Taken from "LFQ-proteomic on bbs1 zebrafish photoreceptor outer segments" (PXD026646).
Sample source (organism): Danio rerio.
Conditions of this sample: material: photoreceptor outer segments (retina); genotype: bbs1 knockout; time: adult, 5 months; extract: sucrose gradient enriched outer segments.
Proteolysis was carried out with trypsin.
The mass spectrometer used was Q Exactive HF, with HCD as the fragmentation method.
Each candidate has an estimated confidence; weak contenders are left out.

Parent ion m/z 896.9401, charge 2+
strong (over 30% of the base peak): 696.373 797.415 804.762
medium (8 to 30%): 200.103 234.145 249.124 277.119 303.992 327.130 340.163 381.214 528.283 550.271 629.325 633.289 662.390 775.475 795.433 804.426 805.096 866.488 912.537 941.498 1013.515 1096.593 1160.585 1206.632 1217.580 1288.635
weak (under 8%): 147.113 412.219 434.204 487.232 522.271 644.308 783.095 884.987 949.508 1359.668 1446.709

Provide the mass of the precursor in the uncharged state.
1791.866 Da [(m/z − 1.00728) × 2].

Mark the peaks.
147.113 is y1 | 200.103 is b3 | 234.145 is y2 | 381.214 is y3 | 434.204 is b5 | 487.232 is b6-H2O | 528.283 is y4 | 696.373 is y6 | 1013.515 is y9 | 1160.585 is y10 | 1288.635 is y11 | 1359.668 is y12 | 1446.709 is y13

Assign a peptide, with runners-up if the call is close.
GAAFSAQFM(+15.99)AVPAFFSK - 0.99

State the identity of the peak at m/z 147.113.
m/z 147.113 represents y1, namely the last residue (K), charge 1+.